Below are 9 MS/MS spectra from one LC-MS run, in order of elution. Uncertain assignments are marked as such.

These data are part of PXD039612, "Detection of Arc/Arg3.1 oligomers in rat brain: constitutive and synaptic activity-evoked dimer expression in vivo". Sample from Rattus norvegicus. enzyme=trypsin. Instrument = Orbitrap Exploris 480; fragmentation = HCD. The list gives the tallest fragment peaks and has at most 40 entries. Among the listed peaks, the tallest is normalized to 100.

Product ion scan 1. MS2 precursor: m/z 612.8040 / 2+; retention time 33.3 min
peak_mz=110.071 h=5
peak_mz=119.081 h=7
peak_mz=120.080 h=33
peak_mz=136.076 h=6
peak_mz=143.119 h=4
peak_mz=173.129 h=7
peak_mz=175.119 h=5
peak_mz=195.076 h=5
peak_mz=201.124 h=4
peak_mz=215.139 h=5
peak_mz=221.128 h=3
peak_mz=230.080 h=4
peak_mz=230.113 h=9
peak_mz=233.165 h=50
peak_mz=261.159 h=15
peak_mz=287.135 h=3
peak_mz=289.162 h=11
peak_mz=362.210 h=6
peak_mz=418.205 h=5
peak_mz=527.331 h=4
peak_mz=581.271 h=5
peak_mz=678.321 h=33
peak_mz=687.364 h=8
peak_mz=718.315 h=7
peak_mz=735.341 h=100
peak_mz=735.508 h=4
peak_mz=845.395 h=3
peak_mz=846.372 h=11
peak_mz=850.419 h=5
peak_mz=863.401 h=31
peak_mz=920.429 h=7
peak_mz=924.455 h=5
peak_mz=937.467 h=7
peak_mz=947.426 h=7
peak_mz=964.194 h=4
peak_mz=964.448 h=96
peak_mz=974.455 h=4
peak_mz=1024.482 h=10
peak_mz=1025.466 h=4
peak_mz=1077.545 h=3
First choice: FITQGPYENR 99%
Modified residues: none
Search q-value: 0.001
Species: Rattus norvegicus
Measured neutral mass: 1223.593 Da
Cleavage: one end was not made by the enzyme
Order taken from the database: F1-I2
Explained peaks:
peak_mz=110.071 h=5 id=unassigned
peak_mz=119.081 h=7 id=unassigned
peak_mz=120.080 h=33 id=F immonium
peak_mz=136.076 h=6 id=Y immonium
peak_mz=143.119 h=4 id=unassigned
peak_mz=173.129 h=7 id=unassigned
peak_mz=175.119 h=5 id=y1
peak_mz=195.076 h=5 id=unassigned
peak_mz=201.124 h=4 id=unassigned
peak_mz=215.139 h=5 id=internal-IT
peak_mz=221.128 h=3 id=unassigned
peak_mz=230.080 h=4 id=unassigned
peak_mz=230.113 h=9 id=internal-TQ
peak_mz=233.165 h=50 id=a2
peak_mz=261.159 h=15 id=b2
peak_mz=287.135 h=3 id=internal-TQG
peak_mz=289.162 h=11 id=y2
peak_mz=362.210 h=6 id=b3
peak_mz=418.205 h=5 id=y3
peak_mz=527.331 h=4 id=unassigned
peak_mz=581.271 h=5 id=y4
peak_mz=678.321 h=33 id=y5
peak_mz=687.364 h=8 id=unassigned
peak_mz=718.315 h=7 id=y6-NH3
peak_mz=735.341 h=100 id=y6
peak_mz=735.508 h=4 id=unassigned
peak_mz=845.395 h=3 id=y7-H2O
peak_mz=846.372 h=11 id=y7-NH3
peak_mz=850.419 h=5 id=unassigned
peak_mz=863.401 h=31 id=y7
peak_mz=920.429 h=7 id=unassigned
peak_mz=924.455 h=5 id=unassigned
peak_mz=937.467 h=7 id=unassigned
peak_mz=947.426 h=7 id=y8-NH3
peak_mz=964.194 h=4 id=unassigned
peak_mz=964.448 h=96 id=y8
peak_mz=974.455 h=4 id=unassigned
peak_mz=1024.482 h=10 id=unassigned
peak_mz=1025.466 h=4 id=unassigned
peak_mz=1077.545 h=3 id=unassigned

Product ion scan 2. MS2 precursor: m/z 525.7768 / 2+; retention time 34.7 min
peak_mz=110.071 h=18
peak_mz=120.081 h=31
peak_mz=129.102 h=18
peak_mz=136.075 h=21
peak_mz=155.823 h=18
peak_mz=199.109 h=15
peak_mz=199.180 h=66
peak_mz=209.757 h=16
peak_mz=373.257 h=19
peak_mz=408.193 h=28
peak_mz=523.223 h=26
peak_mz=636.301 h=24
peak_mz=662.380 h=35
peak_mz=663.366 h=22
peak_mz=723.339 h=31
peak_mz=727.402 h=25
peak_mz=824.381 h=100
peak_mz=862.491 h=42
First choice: LLTSLDC(+71.04)SK 75%
Measured neutral mass: 1049.539 Da
Explained peaks:
peak_mz=110.071 h=18 id=unassigned
peak_mz=120.081 h=31 id=unassigned
peak_mz=129.102 h=18 id=y1-H2O
peak_mz=136.075 h=21 id=unassigned
peak_mz=155.823 h=18 id=unassigned
peak_mz=199.109 h=15 id=unassigned
peak_mz=199.180 h=66 id=a2
peak_mz=209.757 h=16 id=unassigned
peak_mz=373.257 h=19 id=unassigned
peak_mz=408.193 h=28 id=y3
peak_mz=523.223 h=26 id=y4
peak_mz=636.301 h=24 id=y5
peak_mz=662.380 h=35 id=unassigned
peak_mz=663.366 h=22 id=unassigned
peak_mz=723.339 h=31 id=y6
peak_mz=727.402 h=25 id=unassigned
peak_mz=824.381 h=100 id=y7
peak_mz=862.491 h=42 id=unassigned

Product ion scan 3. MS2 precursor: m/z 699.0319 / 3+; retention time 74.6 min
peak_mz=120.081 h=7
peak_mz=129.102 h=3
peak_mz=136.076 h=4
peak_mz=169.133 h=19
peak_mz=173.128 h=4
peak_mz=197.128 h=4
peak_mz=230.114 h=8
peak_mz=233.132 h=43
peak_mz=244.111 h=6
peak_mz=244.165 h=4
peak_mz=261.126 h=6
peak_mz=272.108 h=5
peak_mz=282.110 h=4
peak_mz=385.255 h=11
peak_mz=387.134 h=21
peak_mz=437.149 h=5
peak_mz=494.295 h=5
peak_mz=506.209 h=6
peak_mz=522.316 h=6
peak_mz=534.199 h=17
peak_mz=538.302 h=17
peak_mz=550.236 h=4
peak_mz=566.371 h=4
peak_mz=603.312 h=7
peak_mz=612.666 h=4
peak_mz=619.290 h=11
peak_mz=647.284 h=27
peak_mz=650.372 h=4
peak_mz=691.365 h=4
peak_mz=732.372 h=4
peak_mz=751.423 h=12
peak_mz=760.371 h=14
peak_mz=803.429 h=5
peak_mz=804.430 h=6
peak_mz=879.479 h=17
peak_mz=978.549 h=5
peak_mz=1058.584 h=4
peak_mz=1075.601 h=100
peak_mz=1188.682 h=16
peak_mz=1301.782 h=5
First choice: not identified
Measured neutral mass: 2094.074 Da

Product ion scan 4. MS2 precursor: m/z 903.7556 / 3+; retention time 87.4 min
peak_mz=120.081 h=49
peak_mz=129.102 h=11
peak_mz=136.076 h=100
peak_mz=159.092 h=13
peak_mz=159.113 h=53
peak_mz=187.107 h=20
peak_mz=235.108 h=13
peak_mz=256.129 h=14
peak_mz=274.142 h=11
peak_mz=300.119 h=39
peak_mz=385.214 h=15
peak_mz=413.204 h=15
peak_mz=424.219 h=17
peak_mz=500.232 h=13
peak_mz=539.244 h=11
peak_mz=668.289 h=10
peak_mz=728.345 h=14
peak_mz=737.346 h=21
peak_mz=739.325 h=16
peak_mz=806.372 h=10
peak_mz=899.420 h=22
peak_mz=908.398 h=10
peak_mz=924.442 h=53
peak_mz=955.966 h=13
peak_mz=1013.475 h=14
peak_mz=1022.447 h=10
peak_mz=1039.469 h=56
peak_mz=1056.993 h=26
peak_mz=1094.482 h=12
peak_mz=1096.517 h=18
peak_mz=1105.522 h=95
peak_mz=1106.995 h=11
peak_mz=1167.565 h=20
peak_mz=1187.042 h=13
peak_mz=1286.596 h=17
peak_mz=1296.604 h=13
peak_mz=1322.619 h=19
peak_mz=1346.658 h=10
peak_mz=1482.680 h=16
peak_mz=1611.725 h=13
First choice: YAVWFGGSM(+15.99)LASTPEFYQVC(+71.04)HTK 30%; alternatively YAVW(+15.99)FGGSMLASTPEFYQVC(+71.04)HTK 5%
Same sequence; the site is what is uncertain.
Measured neutral mass: 2708.245 Da
Explained peaks (best match):
peak_mz=120.081 h=49 id=F immonium
peak_mz=129.102 h=11 id=y1-H2O
peak_mz=136.076 h=100 id=Y immonium
peak_mz=159.092 h=13 id=W immonium
peak_mz=159.113 h=53 id=unassigned
peak_mz=187.107 h=20 id=unassigned
peak_mz=235.108 h=13 id=b2
peak_mz=256.129 h=14 id=unassigned
peak_mz=274.142 h=11 id=unassigned
peak_mz=300.119 h=39 id=unassigned
peak_mz=385.214 h=15 id=y3
peak_mz=413.204 h=15 id=unassigned
peak_mz=424.219 h=17 id=unassigned
peak_mz=500.232 h=13 id=unassigned
peak_mz=539.244 h=11 id=unassigned
peak_mz=668.289 h=10 id=unassigned
peak_mz=728.345 h=14 id=unassigned
peak_mz=737.346 h=21 id=unassigned
peak_mz=739.325 h=16 id=unassigned
peak_mz=806.372 h=10 id=unassigned
peak_mz=899.420 h=22 id=unassigned
peak_mz=908.398 h=10 id=unassigned
peak_mz=924.442 h=53 id=unassigned
peak_mz=955.966 h=13 id=unassigned
peak_mz=1013.475 h=14 id=y18-NH3^2
peak_mz=1022.447 h=10 id=unassigned
peak_mz=1039.469 h=56 id=unassigned
peak_mz=1056.993 h=26 id=unassigned
peak_mz=1094.482 h=12 id=unassigned
peak_mz=1096.517 h=18 id=y8
peak_mz=1105.522 h=95 id=unassigned
peak_mz=1106.995 h=11 id=unassigned
peak_mz=1167.565 h=20 id=unassigned
peak_mz=1187.042 h=13 id=unassigned
peak_mz=1286.596 h=17 id=b12
peak_mz=1296.604 h=13 id=unassigned
peak_mz=1322.619 h=19 id=y10
peak_mz=1346.658 h=10 id=unassigned
peak_mz=1482.680 h=16 id=unassigned
peak_mz=1611.725 h=13 id=unassigned

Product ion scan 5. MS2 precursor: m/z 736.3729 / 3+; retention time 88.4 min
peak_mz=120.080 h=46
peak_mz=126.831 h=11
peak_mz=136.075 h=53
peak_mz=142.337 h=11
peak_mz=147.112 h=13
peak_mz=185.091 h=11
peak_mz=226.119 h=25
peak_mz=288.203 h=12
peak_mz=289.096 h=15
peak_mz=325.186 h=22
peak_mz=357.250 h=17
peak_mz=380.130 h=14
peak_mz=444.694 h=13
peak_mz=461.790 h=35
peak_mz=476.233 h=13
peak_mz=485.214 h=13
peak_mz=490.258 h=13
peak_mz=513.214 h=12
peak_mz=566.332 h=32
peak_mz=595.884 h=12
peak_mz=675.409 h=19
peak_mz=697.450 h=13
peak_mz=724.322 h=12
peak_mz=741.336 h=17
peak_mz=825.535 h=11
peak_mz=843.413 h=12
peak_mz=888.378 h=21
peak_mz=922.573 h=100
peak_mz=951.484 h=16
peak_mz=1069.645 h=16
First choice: C(+71.04)NPVQGAM(+15.99)YSFPQVQLPLK 75%
Measured neutral mass: 2206.097 Da
Explained peaks:
peak_mz=120.080 h=46 id=F immonium
peak_mz=126.831 h=11 id=unassigned
peak_mz=136.075 h=53 id=Y immonium
peak_mz=142.337 h=11 id=unassigned
peak_mz=147.112 h=13 id=y1
peak_mz=185.091 h=11 id=unassigned
peak_mz=226.119 h=25 id=internal-PQ
peak_mz=288.203 h=12 id=unassigned
peak_mz=289.096 h=15 id=b2
peak_mz=325.186 h=22 id=internal-PVQ
peak_mz=357.250 h=17 id=y3
peak_mz=380.130 h=14 id=unassigned
peak_mz=444.694 h=13 id=unassigned
peak_mz=461.790 h=35 id=y8^2
peak_mz=476.233 h=13 id=unassigned
peak_mz=485.214 h=13 id=b4
peak_mz=490.258 h=13 id=unassigned
peak_mz=513.214 h=12 id=unassigned
peak_mz=566.332 h=32 id=internal-PQVQL
peak_mz=595.884 h=12 id=unassigned
peak_mz=675.409 h=19 id=unassigned
peak_mz=697.450 h=13 id=y6
peak_mz=724.322 h=12 id=b7-NH3
peak_mz=741.336 h=17 id=b7
peak_mz=825.535 h=11 id=y7
peak_mz=843.413 h=12 id=unassigned
peak_mz=888.378 h=21 id=b8
peak_mz=922.573 h=100 id=y8
peak_mz=951.484 h=16 id=y17-NH3^2
peak_mz=1069.645 h=16 id=y9

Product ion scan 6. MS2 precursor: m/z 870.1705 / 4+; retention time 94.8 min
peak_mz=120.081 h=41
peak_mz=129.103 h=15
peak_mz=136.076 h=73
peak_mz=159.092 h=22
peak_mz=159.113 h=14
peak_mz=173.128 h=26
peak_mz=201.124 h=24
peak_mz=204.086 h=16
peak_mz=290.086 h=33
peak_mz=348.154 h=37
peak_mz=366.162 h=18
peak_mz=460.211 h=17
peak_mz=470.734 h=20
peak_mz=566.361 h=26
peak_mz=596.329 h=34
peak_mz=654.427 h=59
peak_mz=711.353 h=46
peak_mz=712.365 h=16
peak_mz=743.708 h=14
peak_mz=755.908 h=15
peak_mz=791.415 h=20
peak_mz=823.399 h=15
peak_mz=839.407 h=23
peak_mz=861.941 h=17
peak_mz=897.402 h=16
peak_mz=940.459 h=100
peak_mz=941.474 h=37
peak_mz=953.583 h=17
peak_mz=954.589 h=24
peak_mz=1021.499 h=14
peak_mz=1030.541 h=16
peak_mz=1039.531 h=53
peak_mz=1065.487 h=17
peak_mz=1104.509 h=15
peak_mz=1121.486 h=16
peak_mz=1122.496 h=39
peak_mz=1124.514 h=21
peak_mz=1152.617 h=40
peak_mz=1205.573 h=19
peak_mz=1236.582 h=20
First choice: TTYIGTSNWSGSYFTETAGTSLLVTQN(+0.98)GHGGLR 90%
Modified residues: deamidation on N27
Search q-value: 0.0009
Species: Rattus norvegicus
Measured neutral mass: 3476.653 Da
Order taken from the database: T1-Y3, I4-Y13, F14-T17, G19-L22, G28-R33
Explained peaks:
peak_mz=120.081 h=41 id=F immonium
peak_mz=129.103 h=15 id=unassigned
peak_mz=136.076 h=73 id=Y immonium
peak_mz=159.092 h=22 id=W immonium
peak_mz=159.113 h=14 id=unassigned
peak_mz=173.128 h=26 id=internal-SL-CO
peak_mz=201.124 h=24 id=internal-SL
peak_mz=204.086 h=16 id=unassigned
peak_mz=290.086 h=33 id=unassigned
peak_mz=348.154 h=37 id=b3-H2O
peak_mz=366.162 h=18 id=b3
peak_mz=460.211 h=17 id=unassigned
peak_mz=470.734 h=20 id=y9^2
peak_mz=566.361 h=26 id=unassigned
peak_mz=596.329 h=34 id=y6
peak_mz=654.427 h=59 id=unassigned
peak_mz=711.353 h=46 id=y7
peak_mz=712.365 h=16 id=unassigned
peak_mz=743.708 h=14 id=unassigned
peak_mz=755.908 h=15 id=y15^2
peak_mz=791.415 h=20 id=y16^2
peak_mz=823.399 h=15 id=unassigned
peak_mz=839.407 h=23 id=y8
peak_mz=861.941 h=17 id=unassigned
peak_mz=897.402 h=16 id=unassigned
peak_mz=940.459 h=100 id=y9
peak_mz=941.474 h=37 id=unassigned
peak_mz=953.583 h=17 id=unassigned
peak_mz=954.589 h=24 id=unassigned
peak_mz=1021.499 h=14 id=unassigned
peak_mz=1030.541 h=16 id=y20^2
peak_mz=1039.531 h=53 id=y10
peak_mz=1065.487 h=17 id=unassigned
peak_mz=1104.509 h=15 id=unassigned
peak_mz=1121.486 h=16 id=unassigned
peak_mz=1122.496 h=39 id=unassigned
peak_mz=1124.514 h=21 id=unassigned
peak_mz=1152.617 h=40 id=y11
peak_mz=1205.573 h=19 id=unassigned
peak_mz=1236.582 h=20 id=unassigned

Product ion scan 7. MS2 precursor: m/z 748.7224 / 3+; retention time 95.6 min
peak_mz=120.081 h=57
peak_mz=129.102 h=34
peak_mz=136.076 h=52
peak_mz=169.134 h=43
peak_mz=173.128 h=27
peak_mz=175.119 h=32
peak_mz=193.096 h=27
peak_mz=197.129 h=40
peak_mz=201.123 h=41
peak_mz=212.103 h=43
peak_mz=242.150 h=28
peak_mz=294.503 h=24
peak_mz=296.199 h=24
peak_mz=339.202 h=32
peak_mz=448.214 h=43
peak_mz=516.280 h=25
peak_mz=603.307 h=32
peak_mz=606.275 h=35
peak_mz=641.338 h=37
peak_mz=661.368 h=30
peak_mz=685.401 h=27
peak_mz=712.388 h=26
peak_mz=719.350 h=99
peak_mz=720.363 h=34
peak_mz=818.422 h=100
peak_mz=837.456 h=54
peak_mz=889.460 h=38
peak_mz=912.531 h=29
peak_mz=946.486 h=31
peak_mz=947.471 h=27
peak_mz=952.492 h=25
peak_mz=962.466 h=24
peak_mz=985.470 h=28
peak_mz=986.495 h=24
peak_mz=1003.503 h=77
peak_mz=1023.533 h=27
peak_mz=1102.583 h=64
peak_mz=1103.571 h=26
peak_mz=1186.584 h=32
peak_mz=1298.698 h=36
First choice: ASAFALQEQPVVNAVIDD(+57.02)ATK 20%; alternatively ASAFALQEQPVVNAVID(+57.02)DATK 20%
Same sequence; the site is what is uncertain.
Measured neutral mass: 2243.145 Da
Explained peaks (best match):
peak_mz=120.081 h=57 id=F immonium
peak_mz=129.102 h=34 id=y1-H2O
peak_mz=136.076 h=52 id=unassigned
peak_mz=169.134 h=43 id=internal-PV-CO
peak_mz=173.128 h=27 id=unassigned
peak_mz=175.119 h=32 id=unassigned
peak_mz=193.096 h=27 id=unassigned
peak_mz=197.129 h=40 id=internal-PV
peak_mz=201.123 h=41 id=unassigned
peak_mz=212.103 h=43 id=b3-H2O
peak_mz=242.150 h=28 id=internal-LQ
peak_mz=294.503 h=24 id=unassigned
peak_mz=296.199 h=24 id=internal-PVV
peak_mz=339.202 h=32 id=unassigned
peak_mz=448.214 h=43 id=b5
peak_mz=516.280 h=25 id=unassigned
peak_mz=603.307 h=32 id=unassigned
peak_mz=606.275 h=35 id=y5
peak_mz=641.338 h=37 id=y12-NH3^2
peak_mz=661.368 h=30 id=unassigned
peak_mz=685.401 h=27 id=unassigned
peak_mz=712.388 h=26 id=unassigned
peak_mz=719.350 h=99 id=y6
peak_mz=720.363 h=34 id=unassigned
peak_mz=818.422 h=100 id=y7
peak_mz=837.456 h=54 id=unassigned
peak_mz=889.460 h=38 id=y8
peak_mz=912.531 h=29 id=unassigned
peak_mz=946.486 h=31 id=unassigned
peak_mz=947.471 h=27 id=unassigned
peak_mz=952.492 h=25 id=unassigned
peak_mz=962.466 h=24 id=unassigned
peak_mz=985.470 h=28 id=unassigned
peak_mz=986.495 h=24 id=y9-NH3
peak_mz=1003.503 h=77 id=y9
peak_mz=1023.533 h=27 id=unassigned
peak_mz=1102.583 h=64 id=y10
peak_mz=1103.571 h=26 id=unassigned
peak_mz=1186.584 h=32 id=unassigned
peak_mz=1298.698 h=36 id=y12

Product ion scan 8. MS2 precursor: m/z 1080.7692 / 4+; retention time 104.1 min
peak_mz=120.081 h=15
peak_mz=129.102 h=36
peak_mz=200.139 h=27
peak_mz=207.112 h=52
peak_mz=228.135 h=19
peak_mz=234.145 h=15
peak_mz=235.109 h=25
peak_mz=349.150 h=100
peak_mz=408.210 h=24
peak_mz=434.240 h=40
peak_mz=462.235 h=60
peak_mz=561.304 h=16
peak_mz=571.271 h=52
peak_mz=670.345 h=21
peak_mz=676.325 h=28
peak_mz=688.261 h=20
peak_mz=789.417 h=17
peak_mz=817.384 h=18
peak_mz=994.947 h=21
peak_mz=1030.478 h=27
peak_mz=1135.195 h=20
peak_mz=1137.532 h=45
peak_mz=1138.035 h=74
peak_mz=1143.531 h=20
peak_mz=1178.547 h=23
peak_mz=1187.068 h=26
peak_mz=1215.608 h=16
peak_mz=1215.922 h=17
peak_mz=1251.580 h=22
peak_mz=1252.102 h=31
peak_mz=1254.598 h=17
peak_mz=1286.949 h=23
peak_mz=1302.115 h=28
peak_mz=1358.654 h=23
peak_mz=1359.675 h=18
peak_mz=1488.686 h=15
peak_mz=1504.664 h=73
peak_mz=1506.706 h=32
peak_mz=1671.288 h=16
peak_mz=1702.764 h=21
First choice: SFNIVDIKPANM(+15.99)EELTEVITAAEFHPNSC(+71.04)NTFVYSSSK 65%
Measured neutral mass: 4319.048 Da
Explained peaks:
peak_mz=120.081 h=15 id=F immonium
peak_mz=129.102 h=36 id=y1-H2O
peak_mz=200.139 h=27 id=internal-NI-CO
peak_mz=207.112 h=52 id=a2
peak_mz=228.135 h=19 id=internal-NI
peak_mz=234.145 h=15 id=y2
peak_mz=235.109 h=25 id=b2
peak_mz=349.150 h=100 id=b3
peak_mz=408.210 h=24 id=y4
peak_mz=434.240 h=40 id=a4
peak_mz=462.235 h=60 id=b4
peak_mz=561.304 h=16 id=b5
peak_mz=571.271 h=52 id=y5
peak_mz=670.345 h=21 id=y6
peak_mz=676.325 h=28 id=b6
peak_mz=688.261 h=20 id=internal-PANM(+15.99)EE
peak_mz=789.417 h=17 id=b7
peak_mz=817.384 h=18 id=unassigned
peak_mz=994.947 h=21 id=y17^2
peak_mz=1030.478 h=27 id=y18^2
peak_mz=1135.195 h=20 id=y30^3
peak_mz=1137.532 h=45 id=y20^2
peak_mz=1138.035 h=74 id=y20^2 iso1
peak_mz=1143.531 h=20 id=unassigned
peak_mz=1178.547 h=23 id=y21-NH3^2
peak_mz=1187.068 h=26 id=y21^2
peak_mz=1215.608 h=16 id=unassigned
peak_mz=1215.922 h=17 id=unassigned
peak_mz=1251.580 h=22 id=y22^2
peak_mz=1252.102 h=31 id=unassigned
peak_mz=1254.598 h=17 id=unassigned
peak_mz=1286.949 h=23 id=y34^3
peak_mz=1302.115 h=28 id=y23^2
peak_mz=1358.654 h=23 id=y24^2
peak_mz=1359.675 h=18 id=unassigned
peak_mz=1488.686 h=15 id=unassigned
peak_mz=1504.664 h=73 id=y13
peak_mz=1506.706 h=32 id=unassigned
peak_mz=1671.288 h=16 id=unassigned
peak_mz=1702.764 h=21 id=unassigned

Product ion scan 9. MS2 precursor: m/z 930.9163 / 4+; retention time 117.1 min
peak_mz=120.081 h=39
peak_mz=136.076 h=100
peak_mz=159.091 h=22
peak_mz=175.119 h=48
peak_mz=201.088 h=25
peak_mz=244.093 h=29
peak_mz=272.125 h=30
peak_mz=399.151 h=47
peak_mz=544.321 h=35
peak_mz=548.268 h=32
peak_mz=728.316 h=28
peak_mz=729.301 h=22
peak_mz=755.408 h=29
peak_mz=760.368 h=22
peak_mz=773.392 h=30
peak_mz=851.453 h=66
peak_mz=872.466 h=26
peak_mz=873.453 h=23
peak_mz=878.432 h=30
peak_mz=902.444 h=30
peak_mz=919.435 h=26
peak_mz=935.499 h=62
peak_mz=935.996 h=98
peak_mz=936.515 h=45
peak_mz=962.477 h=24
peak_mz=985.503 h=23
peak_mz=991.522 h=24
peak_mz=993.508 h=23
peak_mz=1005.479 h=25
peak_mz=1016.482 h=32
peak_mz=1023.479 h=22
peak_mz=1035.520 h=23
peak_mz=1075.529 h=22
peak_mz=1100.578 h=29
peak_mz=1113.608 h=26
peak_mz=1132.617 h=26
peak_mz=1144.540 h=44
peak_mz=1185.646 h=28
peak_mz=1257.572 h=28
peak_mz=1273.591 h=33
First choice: AEAYLIEEMYDEAIQDYEAAQEQNENDQQIR via the M+1 peak 90%
Modified residues: none
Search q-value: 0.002
Species: Rattus norvegicus
Measured neutral mass: 3719.636 Da (M+1 peak)
Order taken from the database: A1-E2, Y4-L5, I6-E8, M9-Q21, N26-D27, Q28-I30
Explained peaks:
peak_mz=120.081 h=39 id=unassigned
peak_mz=136.076 h=100 id=Y immonium
peak_mz=159.091 h=22 id=unassigned
peak_mz=175.119 h=48 id=y1
peak_mz=201.088 h=25 id=b2
peak_mz=244.093 h=29 id=unassigned
peak_mz=272.125 h=30 id=b3
peak_mz=399.151 h=47 id=unassigned
peak_mz=544.321 h=35 id=y4
peak_mz=548.268 h=32 id=b5
peak_mz=728.316 h=28 id=unassigned
peak_mz=729.301 h=22 id=unassigned
peak_mz=755.408 h=29 id=unassigned
peak_mz=760.368 h=22 id=unassigned
peak_mz=773.392 h=30 id=y6
peak_mz=851.453 h=66 id=unassigned
peak_mz=872.466 h=26 id=unassigned
peak_mz=873.453 h=23 id=unassigned
peak_mz=878.432 h=30 id=unassigned
peak_mz=902.444 h=30 id=y7
peak_mz=919.435 h=26 id=b8
peak_mz=935.499 h=62 id=unassigned
peak_mz=935.996 h=98 id=unassigned
peak_mz=936.515 h=45 id=unassigned
peak_mz=962.477 h=24 id=unassigned
peak_mz=985.503 h=23 id=unassigned
peak_mz=991.522 h=24 id=unassigned
peak_mz=993.508 h=23 id=unassigned
peak_mz=1005.479 h=25 id=unassigned
peak_mz=1016.482 h=32 id=y8
peak_mz=1023.479 h=22 id=unassigned
peak_mz=1035.520 h=23 id=unassigned
peak_mz=1075.529 h=22 id=unassigned
peak_mz=1100.578 h=29 id=unassigned
peak_mz=1113.608 h=26 id=unassigned
peak_mz=1132.617 h=26 id=unassigned
peak_mz=1144.540 h=44 id=y9
peak_mz=1185.646 h=28 id=unassigned
peak_mz=1257.572 h=28 id=unassigned
peak_mz=1273.591 h=33 id=y10